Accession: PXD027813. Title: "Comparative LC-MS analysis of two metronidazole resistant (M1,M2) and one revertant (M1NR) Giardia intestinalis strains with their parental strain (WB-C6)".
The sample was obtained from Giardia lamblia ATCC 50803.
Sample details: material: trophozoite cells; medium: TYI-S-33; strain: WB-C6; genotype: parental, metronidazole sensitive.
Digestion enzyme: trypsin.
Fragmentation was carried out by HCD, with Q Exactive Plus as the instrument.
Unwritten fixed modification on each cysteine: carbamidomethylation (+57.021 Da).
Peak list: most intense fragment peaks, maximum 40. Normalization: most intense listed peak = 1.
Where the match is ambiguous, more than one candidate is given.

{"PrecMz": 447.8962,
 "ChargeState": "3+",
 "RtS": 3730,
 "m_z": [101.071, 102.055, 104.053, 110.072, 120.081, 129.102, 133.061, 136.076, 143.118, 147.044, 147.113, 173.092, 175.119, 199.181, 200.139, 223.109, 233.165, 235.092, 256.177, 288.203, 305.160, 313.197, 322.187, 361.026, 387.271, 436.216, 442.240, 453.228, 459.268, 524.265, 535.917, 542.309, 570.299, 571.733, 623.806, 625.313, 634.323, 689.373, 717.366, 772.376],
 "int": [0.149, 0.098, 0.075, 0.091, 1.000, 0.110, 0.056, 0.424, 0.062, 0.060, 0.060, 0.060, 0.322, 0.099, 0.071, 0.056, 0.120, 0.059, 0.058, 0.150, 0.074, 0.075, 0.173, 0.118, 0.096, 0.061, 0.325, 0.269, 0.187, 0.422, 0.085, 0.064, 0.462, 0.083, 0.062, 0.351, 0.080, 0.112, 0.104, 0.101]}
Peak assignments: 175.119 is y1 +R; 322.187 is y2 +F; 453.228 is y3 +M; 524.265 is y4 +A; 625.313 is y5 +T; 772.376 is y6 +F; 256.177 is b2 +RV; 313.197 is b3 +G; 442.240 is b4 +E; 570.299 is b5 +Q; 717.366 is b6 +F; 305.160 is y2-NH3; 120.081 is b2-NH3²⁺; 689.373 is a6; 173.092 is internal TA; 101.071 is immonium Q; 102.055 is immonium E; 104.053 is immonium M
Rank 1: RVGEQFTAMFR (99%)
Modifications: none
Calculated mass: 1340.6659 Da
Matched intensity: 65%
Backbone bonds with an ion: 9 of 10
Protein: Tubulin beta chain (GL50803_00101291, A8BEI6)
Position in protein: 380-390
Taxon: Giardia intestinalis
Precursor neutral mass: 1340.667 Da